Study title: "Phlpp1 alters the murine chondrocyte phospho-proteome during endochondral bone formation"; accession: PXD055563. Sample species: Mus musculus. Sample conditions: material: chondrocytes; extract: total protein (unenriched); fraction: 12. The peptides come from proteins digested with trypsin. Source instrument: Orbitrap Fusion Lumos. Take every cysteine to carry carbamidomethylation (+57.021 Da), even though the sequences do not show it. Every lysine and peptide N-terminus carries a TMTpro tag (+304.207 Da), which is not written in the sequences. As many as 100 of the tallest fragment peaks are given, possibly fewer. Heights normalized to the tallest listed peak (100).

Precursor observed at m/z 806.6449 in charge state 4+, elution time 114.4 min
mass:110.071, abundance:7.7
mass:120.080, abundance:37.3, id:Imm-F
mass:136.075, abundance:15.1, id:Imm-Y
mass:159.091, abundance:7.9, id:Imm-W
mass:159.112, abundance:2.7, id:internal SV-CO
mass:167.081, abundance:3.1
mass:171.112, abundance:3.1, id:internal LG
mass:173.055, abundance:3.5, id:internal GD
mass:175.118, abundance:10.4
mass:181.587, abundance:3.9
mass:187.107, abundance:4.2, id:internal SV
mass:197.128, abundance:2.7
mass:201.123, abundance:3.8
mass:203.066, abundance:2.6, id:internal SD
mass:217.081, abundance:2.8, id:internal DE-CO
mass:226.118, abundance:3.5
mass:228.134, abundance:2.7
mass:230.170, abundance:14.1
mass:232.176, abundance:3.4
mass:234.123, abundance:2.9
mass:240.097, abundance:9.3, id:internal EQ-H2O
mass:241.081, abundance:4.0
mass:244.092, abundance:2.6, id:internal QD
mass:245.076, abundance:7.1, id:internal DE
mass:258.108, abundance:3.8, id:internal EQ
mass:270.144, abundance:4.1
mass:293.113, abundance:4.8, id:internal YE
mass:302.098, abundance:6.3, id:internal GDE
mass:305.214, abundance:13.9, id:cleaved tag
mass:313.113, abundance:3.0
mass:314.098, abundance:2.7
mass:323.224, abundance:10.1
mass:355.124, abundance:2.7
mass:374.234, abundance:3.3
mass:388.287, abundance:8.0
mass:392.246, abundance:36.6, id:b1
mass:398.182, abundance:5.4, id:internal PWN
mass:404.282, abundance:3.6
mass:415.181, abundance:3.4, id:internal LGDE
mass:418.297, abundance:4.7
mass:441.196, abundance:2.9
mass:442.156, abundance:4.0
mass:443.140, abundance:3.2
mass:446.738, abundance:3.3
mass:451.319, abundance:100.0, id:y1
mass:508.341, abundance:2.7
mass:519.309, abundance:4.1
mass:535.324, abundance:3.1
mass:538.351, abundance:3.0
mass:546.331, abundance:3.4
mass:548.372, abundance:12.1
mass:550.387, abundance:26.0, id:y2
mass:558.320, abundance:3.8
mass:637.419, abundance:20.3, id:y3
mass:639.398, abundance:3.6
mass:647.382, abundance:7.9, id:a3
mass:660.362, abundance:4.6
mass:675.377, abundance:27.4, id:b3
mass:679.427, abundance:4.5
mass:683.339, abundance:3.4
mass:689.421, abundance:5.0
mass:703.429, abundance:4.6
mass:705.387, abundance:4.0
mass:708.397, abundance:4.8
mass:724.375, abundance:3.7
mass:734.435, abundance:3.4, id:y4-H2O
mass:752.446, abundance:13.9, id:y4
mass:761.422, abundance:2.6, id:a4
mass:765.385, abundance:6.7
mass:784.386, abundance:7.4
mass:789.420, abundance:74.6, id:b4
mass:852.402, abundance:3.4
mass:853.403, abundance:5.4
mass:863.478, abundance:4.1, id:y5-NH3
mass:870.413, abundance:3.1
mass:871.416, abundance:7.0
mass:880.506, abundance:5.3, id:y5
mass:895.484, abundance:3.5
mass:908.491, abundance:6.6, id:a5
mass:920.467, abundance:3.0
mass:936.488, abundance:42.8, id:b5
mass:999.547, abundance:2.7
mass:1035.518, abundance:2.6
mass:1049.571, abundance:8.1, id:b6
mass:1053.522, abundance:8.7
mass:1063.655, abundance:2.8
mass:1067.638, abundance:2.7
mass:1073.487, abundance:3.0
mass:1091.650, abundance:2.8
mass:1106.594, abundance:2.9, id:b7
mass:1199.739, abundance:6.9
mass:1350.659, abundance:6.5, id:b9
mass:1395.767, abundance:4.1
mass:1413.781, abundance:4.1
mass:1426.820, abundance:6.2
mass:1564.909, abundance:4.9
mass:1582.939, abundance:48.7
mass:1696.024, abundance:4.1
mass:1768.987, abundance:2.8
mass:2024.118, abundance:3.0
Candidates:
1. SPWNFLGDELYEQSDEEQDSVK 99%
Elemental formula: C130[13C]14H213N29[15N]4O50; Theoretical neutral mass: 3222.5490 Da; Bond coverage: 12 of 21; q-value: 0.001; Protein match: Putative lipid scramblase CLPTM1 (Clptm1, Q8VBZ3); Location: 325-346; Organism: Mus musculus; Neutral mass: 3222.550 Da; Stretches of unproven order: P2-W3, D8-E9, L10-E17